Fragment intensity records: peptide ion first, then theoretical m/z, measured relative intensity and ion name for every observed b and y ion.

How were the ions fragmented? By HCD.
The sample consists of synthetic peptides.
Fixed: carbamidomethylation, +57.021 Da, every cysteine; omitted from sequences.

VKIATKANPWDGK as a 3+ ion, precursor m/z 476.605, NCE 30
147.113[6] "y1"
204.134[20] "y2"
228.171[16] "b2"
301.650[24] "y5++"
319.161[19] "y3"
321.221[1] "b6++"
341.255[5] "b3"
412.292[4] "b4"
413.761[4] "b8++"
458.238[4] "y8++"
505.241[15] "y4"
508.762[8] "y9++"
513.340[5] "b5"
600.822[4] "y11++"
602.293[100] "y5"
641.434[1] "b6"
664.870[9] "y12++"
826.515[5] "b8"
915.468[2] "y8"
1016.516[3] "y9"
1087.553[3] "y10"

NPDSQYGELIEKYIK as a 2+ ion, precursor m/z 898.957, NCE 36
147.113[76] "y1"
212.103[100] "b2"
260.197[54] "y2"
327.130[37] "b3"
414.162[59] "b4"
423.260[83] "y3"
542.221[23] "b5"
551.355[98] "y4"
628.350[4] "y10++"
680.398[77] "y5"
705.284[12] "b6"
735.896[9] "y12++"
793.482[39] "y6"
841.935[18] "y14++"
891.348[17] "b8"
906.566[42] "y7"
1004.432[18] "b9"
1035.609[19] "y8"
1092.630[100] "y9"
1255.693[64] "y10"
1383.752[5] "y11"
1470.784[21] "y12"
1537.717[3] "b13"

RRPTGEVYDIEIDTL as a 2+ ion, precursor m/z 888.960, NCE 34
132.102[2] "y1"
233.150[5] "y2"
313.210[4] "b2"
348.177[1] "y3"
398.725[2] "b7++"
480.257[4] "b8++"
537.770[100] "b9++"
568.331[1] "b5"
594.312[6] "b10++"
658.833[46] "b11++"
697.374[1] "b6"
715.375[5] "b12++"
772.889[68] "b13++"
796.442[2] "b7"
823.413[5] "b14++"
1074.533[5] "b9"
1316.659[3] "b11"

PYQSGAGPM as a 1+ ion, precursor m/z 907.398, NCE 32
247.111[76] "y2"
261.123[63] "b2"
304.133[39] "y3"
375.170[6] "y4"
389.182[100] "b3"
432.191[8] "y5"
476.214[34] "b4"
519.223[21] "y6"
533.235[23] "b5"
604.273[22] "b6"
647.282[8] "y7"
661.294[12] "b7"